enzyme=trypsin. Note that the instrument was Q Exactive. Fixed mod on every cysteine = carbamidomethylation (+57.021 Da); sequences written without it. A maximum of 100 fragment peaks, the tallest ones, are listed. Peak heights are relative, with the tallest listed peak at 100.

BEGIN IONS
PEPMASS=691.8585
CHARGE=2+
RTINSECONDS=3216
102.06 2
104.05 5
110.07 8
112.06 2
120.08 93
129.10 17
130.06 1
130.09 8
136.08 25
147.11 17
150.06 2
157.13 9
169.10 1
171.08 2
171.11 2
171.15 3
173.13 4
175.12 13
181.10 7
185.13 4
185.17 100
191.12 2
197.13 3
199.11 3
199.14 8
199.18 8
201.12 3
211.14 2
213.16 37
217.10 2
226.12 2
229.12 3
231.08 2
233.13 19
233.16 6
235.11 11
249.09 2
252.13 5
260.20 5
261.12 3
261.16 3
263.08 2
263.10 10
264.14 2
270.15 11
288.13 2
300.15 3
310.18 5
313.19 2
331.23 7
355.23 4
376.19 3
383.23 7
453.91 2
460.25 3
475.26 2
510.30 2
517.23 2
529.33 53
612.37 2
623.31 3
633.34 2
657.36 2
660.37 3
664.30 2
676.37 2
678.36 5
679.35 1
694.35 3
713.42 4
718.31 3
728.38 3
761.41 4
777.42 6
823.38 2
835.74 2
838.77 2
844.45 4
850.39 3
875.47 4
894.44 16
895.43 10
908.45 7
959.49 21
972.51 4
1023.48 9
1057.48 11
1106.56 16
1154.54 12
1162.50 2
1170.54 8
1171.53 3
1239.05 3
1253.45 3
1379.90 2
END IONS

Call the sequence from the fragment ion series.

Since the precursor at m/z 691.8585 has charge 2+, its neutral mass is 1381.702 Da.

Reading from the C-terminal end, the y series starts at water plus a proton (19.018):
y1 147.11: +128.09 = K
y2 260.20: +113.09 = L/I
y3 331.23: +71.03 = A
y5 529.33: +198.10 = a gap (could be P + T, in either order)
y6 676.37: +147.04 = M(+15.99)
y7 777.42: +101.05 = T
y9 1023.48: +246.06 = a gap (could be D + M, in either order)
y10 1170.54: +147.06 = F
How far from the last y ion to MH+? 212.17 = a gap (could be L/I + V, in either order)

b-ion ladder, read starting at the N-terminus, from a single proton (1.007):
b2 213.16: +212.15 = a gap (could be L/I + V, in either order)
b4 475.26: +262.10 = a gap (could be D + F, or M + M, in either order)

From b 475.26, y 1023.48 and the neutral mass: 115.02 = D
From b 475.26, y 777.42 and the neutral mass: 131.04 = M

What the steps support is [gap 212.15]FDMTM(ox)[gap 198.10]ALK; they leave the rest open. L = Leu or Ile.

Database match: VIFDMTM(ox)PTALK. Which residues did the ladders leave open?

Gap 212.15 -> VI (212.152)
Gap 198.10 -> PT (198.100)
Its calculated mass is 1381.699 Da, and the precursor gives 1381.702.

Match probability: 0.95
Annotation: 147.11 [y1], 260.20 [y2], 331.23 [y3], 529.33 [y5], 676.37 [y6], 777.42 [y7], 1023.48 [y9], 1170.54 [y10], 213.16 [b2], 475.26 [b4], 129.10 [y1-18], 130.09 [y1-17], 612.37 [y6-64], 713.42 [y7-64], 844.45 [y8-64], 959.49 [y9-64], 1106.56 [y10-64], 185.17 [a2], 157.13 [internal AL-28], 171.11 [internal PT-28], 181.10 [internal PT-18], 185.13 [internal AL], 199.11 [internal PT], 231.08 [internal TM(ox)-18], 235.11 [internal FD-28], 249.09 [internal TM(ox)], 252.13 [internal PTA-18], 263.10 [internal FD], 270.15 [internal PTA], 376.19 [internal IFD], 383.23 [internal PTAL], 104.05 [imm. M], 120.08 [imm. F]